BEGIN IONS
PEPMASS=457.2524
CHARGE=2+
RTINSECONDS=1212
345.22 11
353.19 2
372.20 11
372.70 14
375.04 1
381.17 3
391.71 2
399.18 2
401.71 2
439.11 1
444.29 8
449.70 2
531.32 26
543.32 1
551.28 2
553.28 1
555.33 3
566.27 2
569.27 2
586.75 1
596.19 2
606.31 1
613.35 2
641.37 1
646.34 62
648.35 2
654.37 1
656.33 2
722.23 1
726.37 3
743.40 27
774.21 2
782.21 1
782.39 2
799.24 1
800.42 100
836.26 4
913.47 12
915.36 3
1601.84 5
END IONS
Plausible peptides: {"IGPDSVIGR": "very high, 99%"}
PTMs: none
Calculated mass: 912.5029 Da
Matched intensity: 77%
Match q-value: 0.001
Taxon: Periconia digitata
Precursor neutral mass: 912.490 Da
Peptide ends: one end was not made by the enzyme
Stretches of unproven order: I7-R9
Peak identities: 345.22 (y3); 444.29 (y4); 531.32 (y5); 646.34 (y6); 743.40 (y7); 372.20 (y7²⁺); 800.42 (y8); 726.37 (y7-NH3); 391.71 (y8-H2O²⁺); 551.28 (b6-H2O); 399.18 (int(PDSV))

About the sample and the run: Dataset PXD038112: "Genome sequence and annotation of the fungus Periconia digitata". Species of origin: Periconia digitata. Conditions of this sample: strain: Y3 (CNCM I-4278); material: mycelium. The protein sample was treated with trypsin for digestion. Mass spectrometer used: timsTOF Pro.